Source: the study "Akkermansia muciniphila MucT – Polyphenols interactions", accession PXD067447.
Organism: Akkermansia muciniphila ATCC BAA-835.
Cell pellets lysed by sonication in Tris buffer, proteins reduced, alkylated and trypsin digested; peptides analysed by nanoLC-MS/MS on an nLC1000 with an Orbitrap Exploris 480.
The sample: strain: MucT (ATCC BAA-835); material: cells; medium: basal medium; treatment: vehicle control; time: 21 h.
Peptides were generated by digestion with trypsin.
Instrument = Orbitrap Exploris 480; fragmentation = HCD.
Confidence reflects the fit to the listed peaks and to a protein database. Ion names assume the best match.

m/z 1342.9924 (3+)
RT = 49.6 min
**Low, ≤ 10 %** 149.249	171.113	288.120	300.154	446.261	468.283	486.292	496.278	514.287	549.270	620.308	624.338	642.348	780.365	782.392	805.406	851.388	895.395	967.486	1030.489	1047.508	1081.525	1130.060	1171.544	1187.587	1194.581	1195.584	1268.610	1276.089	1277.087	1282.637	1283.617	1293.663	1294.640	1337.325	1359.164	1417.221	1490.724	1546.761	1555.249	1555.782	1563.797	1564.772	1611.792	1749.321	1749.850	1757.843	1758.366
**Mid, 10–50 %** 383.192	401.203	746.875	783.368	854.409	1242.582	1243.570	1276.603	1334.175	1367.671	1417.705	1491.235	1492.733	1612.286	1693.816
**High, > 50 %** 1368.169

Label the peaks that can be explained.
171.113 -> b2 | 288.120 -> internal GET | 300.154 -> b3 | 383.192 -> b4-H2O | 401.203 -> b4 | 446.261 -> y4 | 486.292 -> a5 | 496.278 -> b5-H2O | 514.287 -> b5 | 549.270 -> y5 | 620.308 -> y6 | 624.338 -> b6-H2O | 642.348 -> b6 | 746.875 -> y14^2 | 780.365 -> internal PYTDRF | 782.392 -> y15^2 | 783.368 -> y7 | 805.406 -> b7 | 854.409 -> y8 | 967.486 -> y9 | 1030.489 -> b9-NH3 | 1047.508 -> b9 | 1081.525 -> y10 | 1194.581 -> b10 | 1195.584 -> y11 | 1276.603 -> b11-NH3 | 1293.663 -> b11 | 1337.325 -> precursor-NH3^3 | 1359.164 -> y24-NH3^2 | 1367.671 -> y24^2 | 1368.169 -> y24^2 isotope | 1417.221 -> y25^2 | 1490.724 -> y26^2 | 1491.235 -> y26^2 isotope | 1492.733 -> y14 | 1546.761 -> y15-NH3 | 1563.797 -> y15 | 1611.792 -> y28^2 | 1612.286 -> y28^2 isotope

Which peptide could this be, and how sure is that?
IGETIQYNQFVPYTDRFDYLAPLSNNIAYACAVEK - 0.99